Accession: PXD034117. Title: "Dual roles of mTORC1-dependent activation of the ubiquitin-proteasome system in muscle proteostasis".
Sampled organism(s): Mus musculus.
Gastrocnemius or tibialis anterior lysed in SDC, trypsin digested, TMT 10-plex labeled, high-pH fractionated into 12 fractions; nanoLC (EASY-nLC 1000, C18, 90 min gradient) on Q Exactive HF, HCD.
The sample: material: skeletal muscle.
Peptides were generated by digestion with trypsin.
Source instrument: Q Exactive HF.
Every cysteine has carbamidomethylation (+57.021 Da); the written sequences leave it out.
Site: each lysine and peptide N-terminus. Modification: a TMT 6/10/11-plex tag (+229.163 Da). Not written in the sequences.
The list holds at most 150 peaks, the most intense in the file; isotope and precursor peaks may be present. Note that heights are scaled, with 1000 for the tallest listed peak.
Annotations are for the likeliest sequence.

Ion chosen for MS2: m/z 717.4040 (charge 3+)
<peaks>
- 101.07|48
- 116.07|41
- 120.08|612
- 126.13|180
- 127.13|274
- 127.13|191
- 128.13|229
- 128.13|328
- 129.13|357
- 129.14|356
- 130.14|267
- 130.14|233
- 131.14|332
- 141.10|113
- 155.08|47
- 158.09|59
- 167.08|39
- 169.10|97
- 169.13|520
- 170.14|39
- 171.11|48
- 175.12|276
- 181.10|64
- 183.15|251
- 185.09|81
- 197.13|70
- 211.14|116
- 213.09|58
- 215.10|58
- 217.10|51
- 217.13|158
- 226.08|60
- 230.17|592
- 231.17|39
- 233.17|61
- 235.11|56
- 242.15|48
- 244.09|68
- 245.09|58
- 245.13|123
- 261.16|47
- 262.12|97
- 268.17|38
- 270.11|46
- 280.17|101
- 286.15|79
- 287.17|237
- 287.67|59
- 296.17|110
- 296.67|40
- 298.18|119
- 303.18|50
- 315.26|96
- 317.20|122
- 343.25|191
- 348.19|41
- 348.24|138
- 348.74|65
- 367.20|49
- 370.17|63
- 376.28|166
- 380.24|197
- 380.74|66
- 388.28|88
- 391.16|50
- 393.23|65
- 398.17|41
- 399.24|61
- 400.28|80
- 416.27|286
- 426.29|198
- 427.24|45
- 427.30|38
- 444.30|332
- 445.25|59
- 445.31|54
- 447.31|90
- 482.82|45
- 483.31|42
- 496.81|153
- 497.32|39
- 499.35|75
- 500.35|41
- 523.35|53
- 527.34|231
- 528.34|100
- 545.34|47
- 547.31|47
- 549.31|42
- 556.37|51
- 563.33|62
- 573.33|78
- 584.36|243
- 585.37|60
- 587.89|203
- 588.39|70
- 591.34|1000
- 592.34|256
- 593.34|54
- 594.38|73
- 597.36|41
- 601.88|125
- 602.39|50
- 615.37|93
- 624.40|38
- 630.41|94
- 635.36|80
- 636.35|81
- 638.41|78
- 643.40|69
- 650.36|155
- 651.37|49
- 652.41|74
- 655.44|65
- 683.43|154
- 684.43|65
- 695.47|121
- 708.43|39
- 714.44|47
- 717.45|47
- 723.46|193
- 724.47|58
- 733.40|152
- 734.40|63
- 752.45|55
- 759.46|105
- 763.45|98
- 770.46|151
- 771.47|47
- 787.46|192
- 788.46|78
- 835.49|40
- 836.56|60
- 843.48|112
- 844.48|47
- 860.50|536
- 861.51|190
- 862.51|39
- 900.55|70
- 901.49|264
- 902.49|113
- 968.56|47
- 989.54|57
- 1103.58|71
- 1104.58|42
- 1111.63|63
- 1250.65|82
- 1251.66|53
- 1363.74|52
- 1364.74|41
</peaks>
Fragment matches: [(591.34, "b3"), (120.08, "imm F"), (230.17, "tag ion"), (860.50, "y7"), (129.13, "tag reporter"), (129.14, "tag reporter"), (131.14, "tag reporter"), (444.30, "b2"), (128.13, "tag reporter"), (175.12, "y1"), (127.13, "tag reporter"), (130.14, "tag reporter"), (592.34, "b3 isotope"), (130.14, "tag reporter"), (527.34, "b3-CH4SO"), (128.13, "tag reporter"), (426.29, "b2-H2O"), (723.46, "b5-CH4SO"), (787.46, "b5"), (127.13, "tag reporter"), (343.25, "b1"), (861.51, "y7 isotope"), (126.13, "tag reporter"), (650.36, "y5"), (298.18, "PLS internal"), (843.48, "y7-NH3"), (759.46, "a5"), (280.17, "PLS-H2O internal"), (528.34, "b3-CH4SO isotope"), (763.45, "y6"), (315.26, "a1"), (1250.65, "y10"), (286.15, "y2-NH3"), (573.33, "b3-H2O"), (788.46, "b5 isotope"), (1103.58, "y9"), (900.55, "b6"), (563.33, "y4"), (399.24, "y3-NH3"), (445.25, "PLSF internal"), (158.09, "y1-NH3"), (724.47, "b5-CH4SO isotope"), (989.54, "y8"), (445.31, "b2 isotope"), (1251.66, "y10 isotope"), (1363.74, "y11"), (303.18, "y2"), (391.16, "FNE internal"), (651.37, "y5 isotope"), (101.07, "imm Q"), (844.48, "y7-NH3 isotope"), (1104.58, "y9 isotope"), (1364.74, "y11 isotope"), (348.19, "LSF internal"), (231.17, "tag ion isotope"), (862.51, "y7 2nd isotope"), (624.40, "b4-CH4SO"), (427.30, "b2-H2O isotope")]
Hits:
1. ITM[+15.9949]PVIFNEPLSFLQR, 0.99
Modifications: oxidation on M3; Chemical formula: C97[13C]4H161N22[15N]O26S; Error: +4.3 ppm; Explained intensity: 55%; Bond coverage: 13 of 15; Source protein: Oxysterol-binding protein-related protein 1 (Osbpl1a, Q91XL9); Location: 564-579; Measured neutral mass: 2149.190 Da